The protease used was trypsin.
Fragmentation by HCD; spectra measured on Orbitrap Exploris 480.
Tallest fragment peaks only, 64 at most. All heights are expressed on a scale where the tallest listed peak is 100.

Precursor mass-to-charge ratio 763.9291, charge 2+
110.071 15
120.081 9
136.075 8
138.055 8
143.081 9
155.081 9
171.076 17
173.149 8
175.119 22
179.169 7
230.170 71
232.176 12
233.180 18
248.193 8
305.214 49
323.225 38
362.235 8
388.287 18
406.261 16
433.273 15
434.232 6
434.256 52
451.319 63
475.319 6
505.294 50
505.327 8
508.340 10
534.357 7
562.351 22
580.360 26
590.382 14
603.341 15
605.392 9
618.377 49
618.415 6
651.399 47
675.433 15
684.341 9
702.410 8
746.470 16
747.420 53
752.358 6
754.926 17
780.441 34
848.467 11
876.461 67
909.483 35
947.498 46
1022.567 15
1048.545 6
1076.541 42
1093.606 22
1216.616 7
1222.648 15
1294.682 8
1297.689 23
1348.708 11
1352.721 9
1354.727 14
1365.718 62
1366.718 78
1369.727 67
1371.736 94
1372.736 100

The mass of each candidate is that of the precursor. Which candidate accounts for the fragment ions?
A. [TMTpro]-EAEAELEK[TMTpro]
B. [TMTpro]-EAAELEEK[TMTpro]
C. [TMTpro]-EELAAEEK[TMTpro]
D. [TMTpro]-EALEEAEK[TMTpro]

Option: D; peptide: [TMTpro]-EALEEAEK[TMTpro]. Series b and y, matched ions: 8 for A, 8 for B, 8 for C and 14 for D.

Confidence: confident
Ion assignments: 451.319 (y1), 580.360 (y2), 651.399 (y3), 780.441 (y4), 909.483 (y5), 1022.567 (y6), 1093.606 (y7), 434.256 (b1), 505.294 (b2), 618.377 (b3), 747.420 (b4), 876.461 (b5), 947.498 (b6), 1076.541 (b7), 562.351 (y2-H2O), 406.261 (a1), 590.382 (a3), 848.467 (a5), 1048.545 (a7), 754.926 (prec-H2O 2+), 305.214 (intact tag)